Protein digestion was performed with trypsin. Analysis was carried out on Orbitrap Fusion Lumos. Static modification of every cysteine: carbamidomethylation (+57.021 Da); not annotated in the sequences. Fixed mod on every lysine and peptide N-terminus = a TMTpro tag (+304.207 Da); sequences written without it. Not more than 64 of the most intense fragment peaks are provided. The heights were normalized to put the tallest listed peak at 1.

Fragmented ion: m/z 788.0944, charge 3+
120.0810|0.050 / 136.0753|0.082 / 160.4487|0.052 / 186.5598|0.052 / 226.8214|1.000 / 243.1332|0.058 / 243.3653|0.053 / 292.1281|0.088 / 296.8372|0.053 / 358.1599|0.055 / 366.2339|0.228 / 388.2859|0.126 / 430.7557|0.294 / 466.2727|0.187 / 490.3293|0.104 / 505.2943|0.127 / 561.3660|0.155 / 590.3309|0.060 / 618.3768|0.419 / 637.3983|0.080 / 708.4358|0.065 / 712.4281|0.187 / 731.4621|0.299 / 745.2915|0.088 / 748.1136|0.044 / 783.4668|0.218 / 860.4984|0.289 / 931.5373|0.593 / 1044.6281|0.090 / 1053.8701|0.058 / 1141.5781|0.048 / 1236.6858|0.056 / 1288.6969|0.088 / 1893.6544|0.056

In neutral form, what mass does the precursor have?
From (m/z − 1.00728) × 3 we get 2361.261 Da.

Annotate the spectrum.
120.08 F immonium, 136.08 Y immonium, 243.13 internal EI, 292.13 internal YQ, 358.16 internal IED, 490.33 internal GK, 505.29 b2, 561.37 internal AGK, 618.38 b3, 637.40 y3-H2O, 708.44 internal AGKF, 712.43 y4, 731.46 b4, 783.47 y5, 860.50 b5, 931.54 b6, 1044.63 b7, 1288.70 b9

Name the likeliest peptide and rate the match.
AEIIEAIEDYQAGKFG
Assignment confidence: 99%

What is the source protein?
Putative pirin-related protein (Bd0309, Q6MQZ2), residues 259 to 274.

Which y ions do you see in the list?
y4 and y5.